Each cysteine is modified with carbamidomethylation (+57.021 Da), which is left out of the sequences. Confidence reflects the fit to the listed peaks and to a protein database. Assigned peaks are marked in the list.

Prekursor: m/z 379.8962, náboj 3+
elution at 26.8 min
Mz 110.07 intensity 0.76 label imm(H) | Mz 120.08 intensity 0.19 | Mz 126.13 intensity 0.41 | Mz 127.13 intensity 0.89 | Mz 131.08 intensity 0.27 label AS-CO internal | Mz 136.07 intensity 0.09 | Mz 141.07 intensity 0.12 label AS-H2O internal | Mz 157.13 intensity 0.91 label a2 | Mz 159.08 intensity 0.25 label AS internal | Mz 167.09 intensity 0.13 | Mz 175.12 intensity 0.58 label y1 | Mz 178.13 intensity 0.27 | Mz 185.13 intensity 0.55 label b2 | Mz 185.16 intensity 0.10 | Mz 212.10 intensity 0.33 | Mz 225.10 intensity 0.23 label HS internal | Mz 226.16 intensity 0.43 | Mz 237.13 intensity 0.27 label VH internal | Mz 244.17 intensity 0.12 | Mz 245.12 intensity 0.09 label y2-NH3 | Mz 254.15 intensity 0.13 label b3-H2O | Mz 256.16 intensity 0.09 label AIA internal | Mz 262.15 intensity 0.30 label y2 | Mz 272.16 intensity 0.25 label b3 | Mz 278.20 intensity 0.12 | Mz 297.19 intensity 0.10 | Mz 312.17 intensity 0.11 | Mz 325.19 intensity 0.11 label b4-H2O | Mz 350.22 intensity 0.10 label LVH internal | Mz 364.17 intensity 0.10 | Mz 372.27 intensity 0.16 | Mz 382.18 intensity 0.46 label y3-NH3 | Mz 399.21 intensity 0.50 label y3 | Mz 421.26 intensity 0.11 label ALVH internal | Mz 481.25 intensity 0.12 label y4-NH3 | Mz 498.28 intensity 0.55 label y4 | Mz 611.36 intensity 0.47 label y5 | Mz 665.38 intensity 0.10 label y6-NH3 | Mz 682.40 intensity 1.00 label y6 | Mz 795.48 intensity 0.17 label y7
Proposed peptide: LASAIALVHSR - firm
Modifications: none
Elemental formula: C50H88N16O14
Intensity explained: 71%
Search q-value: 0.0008
Neutral mass: 1136.667 Da
Order taken from the database: L1-A2

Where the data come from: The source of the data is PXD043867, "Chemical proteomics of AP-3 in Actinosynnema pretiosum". Biological source: Actinosynnema pretiosum. Sample details: strain: ATCC 31280; material: mycelium cell lysate; genotype: wild type; extract: photoaffinity probe pull-down, streptavidin enrichment; tmt mix: dead-YNE control probe (126) and QG-YNE AP-3 probe (127). enzyme=trypsin. Instrument used: Orbitrap Fusion Lumos. Fragmentation used: HCD.